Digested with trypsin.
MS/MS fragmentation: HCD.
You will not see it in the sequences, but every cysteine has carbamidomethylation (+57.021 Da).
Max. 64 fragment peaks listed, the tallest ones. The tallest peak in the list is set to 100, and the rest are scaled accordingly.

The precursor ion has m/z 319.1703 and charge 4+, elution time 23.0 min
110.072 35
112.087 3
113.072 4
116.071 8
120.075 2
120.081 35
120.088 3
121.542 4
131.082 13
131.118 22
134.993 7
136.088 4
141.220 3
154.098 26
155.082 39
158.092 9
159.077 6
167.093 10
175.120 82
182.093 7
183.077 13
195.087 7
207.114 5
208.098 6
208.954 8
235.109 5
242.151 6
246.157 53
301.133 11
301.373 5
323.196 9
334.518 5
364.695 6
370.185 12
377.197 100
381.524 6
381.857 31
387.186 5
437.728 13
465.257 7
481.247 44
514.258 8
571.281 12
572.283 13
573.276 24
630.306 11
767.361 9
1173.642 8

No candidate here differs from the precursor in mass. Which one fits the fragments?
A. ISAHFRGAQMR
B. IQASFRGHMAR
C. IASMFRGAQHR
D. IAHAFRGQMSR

Result: B, IQASFRGHMAR.

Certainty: almost certain
What each peak is: [(175.120, "y1+"), (246.157, "y2+"), (377.197, "y3+"), (514.258, "y4+"), (571.281, "y5+"), (437.728, "y7++"), (481.247, "y8++"), (242.151, "b2+"), (158.092, "y1-NH3+"), (572.283, "y10-NH3++"), (131.082, "int AS-CO"), (159.077, "int AS"), (167.093, "int GH-CO"), (195.087, "int GH"), (207.114, "int SF-CO"), (235.109, "int SF"), (110.072, "imm H"), (112.087, "imm R-NH3"), (120.081, "imm F")]